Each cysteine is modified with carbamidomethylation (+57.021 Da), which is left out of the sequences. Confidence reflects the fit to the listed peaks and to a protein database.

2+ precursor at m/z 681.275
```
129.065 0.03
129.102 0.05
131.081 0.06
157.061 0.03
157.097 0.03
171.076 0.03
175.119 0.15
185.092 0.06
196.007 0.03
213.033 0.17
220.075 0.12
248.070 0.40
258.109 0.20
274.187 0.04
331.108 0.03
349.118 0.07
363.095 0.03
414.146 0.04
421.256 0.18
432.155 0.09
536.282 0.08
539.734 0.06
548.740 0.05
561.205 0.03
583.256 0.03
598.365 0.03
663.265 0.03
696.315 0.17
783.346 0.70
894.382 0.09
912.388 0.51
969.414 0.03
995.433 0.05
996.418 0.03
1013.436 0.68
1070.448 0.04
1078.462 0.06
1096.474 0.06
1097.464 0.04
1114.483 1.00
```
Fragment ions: 175.119 (y(1)+ +R) | 274.187 (y(2)+ +V) | 421.256 (y(3)+ +F) | 536.282 (y(4)+ +D) | 696.315 (y(5)+ +C) | 783.346 (y(6)+ +S) | 912.388 (y(7)+ +E) | 1013.436 (y(8)+ +T) | 1114.483 (y(9)+ +T) | 248.070 (b(2)+ +SC) | 349.118 (b(3)+ +T) | 894.382 (y(7)-H2O+) | 995.433 (y(8)-H2O+) | 996.418 (y(8)-NH3+) | 1096.474 (y(9)-H2O+) | 1097.464 (y(9)-NH3+) | 548.740 (y(9)-H2O++) | 331.108 (b(3)-H2O+) | 432.155 (b(4)-H2O+) | 220.075 (a(2)+) | 363.095 (int(SCD))
Best match: SCTTESCDFVR
Confidence: firm, 99%
Elemental formula: C53H84N16O22S2; Monoisotopic mass: 1360.5388 Da; Matched intensity: 82%; Bond coverage: 9 of 10; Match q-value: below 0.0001; Taxon: Homo sapiens; Observed mass: 1360.535 Da

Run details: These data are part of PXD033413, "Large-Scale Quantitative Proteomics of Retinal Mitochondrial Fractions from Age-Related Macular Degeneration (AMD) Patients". Sample source (organism): Homo sapiens. Conditions of this sample: material: retinal pigment epithelium, organelle-enriched fraction; clinical group: early AMD (Minnesota Grading System stage 2). The proteins were cleaved with trypsin. Measured on Orbitrap Fusion Lumos.